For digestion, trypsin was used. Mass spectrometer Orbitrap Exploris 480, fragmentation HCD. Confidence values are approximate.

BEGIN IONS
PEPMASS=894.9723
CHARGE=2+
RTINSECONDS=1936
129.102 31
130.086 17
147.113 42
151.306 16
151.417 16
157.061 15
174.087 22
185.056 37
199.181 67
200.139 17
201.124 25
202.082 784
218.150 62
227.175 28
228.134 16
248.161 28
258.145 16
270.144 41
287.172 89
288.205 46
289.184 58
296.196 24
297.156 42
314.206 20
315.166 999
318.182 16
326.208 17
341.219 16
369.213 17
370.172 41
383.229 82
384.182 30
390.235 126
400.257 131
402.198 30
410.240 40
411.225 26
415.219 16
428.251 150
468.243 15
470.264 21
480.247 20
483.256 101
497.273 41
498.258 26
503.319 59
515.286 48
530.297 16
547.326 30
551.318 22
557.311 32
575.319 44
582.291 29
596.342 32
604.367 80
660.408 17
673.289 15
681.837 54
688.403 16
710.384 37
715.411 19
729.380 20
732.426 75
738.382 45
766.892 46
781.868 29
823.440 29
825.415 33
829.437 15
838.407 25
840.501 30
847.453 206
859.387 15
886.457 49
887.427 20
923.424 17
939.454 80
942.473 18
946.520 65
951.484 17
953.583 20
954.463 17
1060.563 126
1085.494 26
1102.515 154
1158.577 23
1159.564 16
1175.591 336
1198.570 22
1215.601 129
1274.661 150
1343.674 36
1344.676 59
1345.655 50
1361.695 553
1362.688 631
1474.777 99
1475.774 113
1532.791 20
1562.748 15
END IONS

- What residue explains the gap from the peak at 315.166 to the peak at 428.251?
  Observed difference: 113.085. Matching residue: leucine or isoleucine (L/I). Residue mass: 113.084.

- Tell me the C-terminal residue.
  Lysine, written K.

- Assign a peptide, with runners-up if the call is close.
  - SNLISVDNVDQTLTAAK, 99%

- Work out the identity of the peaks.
  315.17 b3; 202.08 b2; 1362.69 y13 M+1; 1361.70 y13; 1175.59 y11; 847.45 y8; 428.25 b4; 1274.66 y12; 400.26 a4; 1060.56 y10; 390.24 y4; 1475.77 y14 M+1; 1474.78 y14; 287.17 a3; 604.37 y6; 732.43 y7; 199.18 internal LI-CO; 946.52 y9; 218.15 y2; 1344.68 y13-NH3; 503.32 y5; 289.18 y3; 886.46 parent-NH3++; 515.29 b5; 297.16 b3-H2O; 147.11 y1; 497.27 b5-H2O; 410.24 b4-H2O; 185.06 b2-NH3; 1343.67 y13-H2O; 825.42 b8-H2O; 596.34 b6-H2O; 129.10 y1-H2O; 227.18 internal LI; 411.23 b4-NH3; 498.26 b5-NH3; 201.12 y2-NH3; 296.20 internal LIS-H2O; 174.09 a2; 314.21 internal LIS; 729.38 b7; 130.09 y1-NH3; 200.14 y2-H2O; 341.22 internal NLI; 228.13 internal NL; 415.22 internal ISVD; 829.44 y8-H2O

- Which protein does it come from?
  UspA domain-containing protein (Celly_3057, F0RDD2, Cellulophaga lytica), residues 47 to 63.